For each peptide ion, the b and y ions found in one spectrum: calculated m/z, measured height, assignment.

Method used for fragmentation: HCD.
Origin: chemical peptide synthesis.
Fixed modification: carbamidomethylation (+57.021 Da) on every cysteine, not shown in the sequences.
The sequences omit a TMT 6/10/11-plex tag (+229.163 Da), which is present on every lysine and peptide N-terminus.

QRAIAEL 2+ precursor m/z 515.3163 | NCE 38
132.102 -> I=26 <y1>
261.145 -> I=4 <y2>
332.182 -> I=4 <y3>
349.729 -> I=26 <b4++>
358.229 -> I=7 <b1>
385.248 -> I=36 <b5++>
449.769 -> I=100 <b6++>
514.330 -> I=5 <b2>
585.367 -> I=4 <b3>
672.404 -> I=6 <y6>
698.451 -> I=6 <b4>
769.488 -> I=10 <b5>
898.531 -> I=7 <b6>

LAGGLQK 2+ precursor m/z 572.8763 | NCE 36
343.254 -> I=73 <b1>
376.276 -> I=58 <y1>
414.291 -> I=42 <b2>
471.313 -> I=9 <b3>
504.334 -> I=26 <y2>
528.334 -> I=18 <b4>
641.418 -> I=25 <b5>
674.440 -> I=10 <y4>
731.461 -> I=60 <y5>
769.477 -> I=27 <b6>
802.498 -> I=100 <y6>

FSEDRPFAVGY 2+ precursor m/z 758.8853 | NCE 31
182.081 -> I=11 <y1>
239.103 -> I=22 <y2>
338.171 -> I=7 <y3>
377.239 -> I=26 <b1>
432.724 -> I=21 <b5++>
464.271 -> I=11 <b2>
554.785 -> I=15 <b7++>
590.303 -> I=30 <b8++>
593.313 -> I=41 <b3>
639.838 -> I=68 <b9++>
653.329 -> I=22 <y6>
668.348 -> I=42 <b10++>
708.340 -> I=90 <b4>
809.430 -> I=100 <y7>
864.441 -> I=20 <b5>
924.457 -> I=52 <y8>
1053.500 -> I=10 <y9>
1140.532 -> I=74 <y10>
1179.600 -> I=10 <b8>